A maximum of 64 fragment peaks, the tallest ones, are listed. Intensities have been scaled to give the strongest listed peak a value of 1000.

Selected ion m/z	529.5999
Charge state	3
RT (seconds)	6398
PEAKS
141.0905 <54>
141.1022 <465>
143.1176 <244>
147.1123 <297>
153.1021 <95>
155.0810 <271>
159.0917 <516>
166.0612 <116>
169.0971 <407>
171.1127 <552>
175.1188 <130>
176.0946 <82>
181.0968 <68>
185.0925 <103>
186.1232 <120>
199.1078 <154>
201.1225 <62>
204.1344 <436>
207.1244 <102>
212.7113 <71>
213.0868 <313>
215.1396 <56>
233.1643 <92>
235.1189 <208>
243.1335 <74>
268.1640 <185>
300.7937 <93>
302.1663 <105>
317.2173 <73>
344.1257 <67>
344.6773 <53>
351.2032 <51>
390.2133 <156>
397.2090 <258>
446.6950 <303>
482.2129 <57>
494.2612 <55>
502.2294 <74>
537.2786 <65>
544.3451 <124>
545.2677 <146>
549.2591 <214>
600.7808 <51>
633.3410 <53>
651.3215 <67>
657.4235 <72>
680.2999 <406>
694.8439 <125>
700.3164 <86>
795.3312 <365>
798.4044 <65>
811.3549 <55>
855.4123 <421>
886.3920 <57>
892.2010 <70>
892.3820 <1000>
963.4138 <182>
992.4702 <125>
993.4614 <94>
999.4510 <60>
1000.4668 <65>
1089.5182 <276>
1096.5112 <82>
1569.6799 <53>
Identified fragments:
147.1123	y1
159.0917	imm(W)
171.1127	a2
181.0968	b2-H2O
186.1232	y2-H2O
199.1078	b2
204.1344	y2
268.1640	int. PGL
351.2032	b4-H2O
390.2133	y3
397.2090	int. PGLE
494.2612	int. PGLEP
537.2786	y4
545.2677	y9^2
600.7808	y10-H2O^2
651.3215	y5
694.8439	y12^2
700.3164	int. PHGFNF
798.4044	y6
855.4123	y7
992.4702	y8
1089.5182	y9
Call: TPGLEPHGFNFWGK, 0.90
Error: +6.4 ppm
Explained intensity: 39%
Organism: Rattus norvegicus

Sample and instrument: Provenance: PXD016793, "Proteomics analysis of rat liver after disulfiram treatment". Origin (species): Rattus norvegicus. Conditions of this sample: strain: Sprague-Dawley; material: liver; treatment: none (standard diet alone); dose: 0 mg/kg body weight; medium: standard diet; time: 12 weeks. The protease used was trypsin. The instrument was Q Exactive, and the fragmentation method was HCD.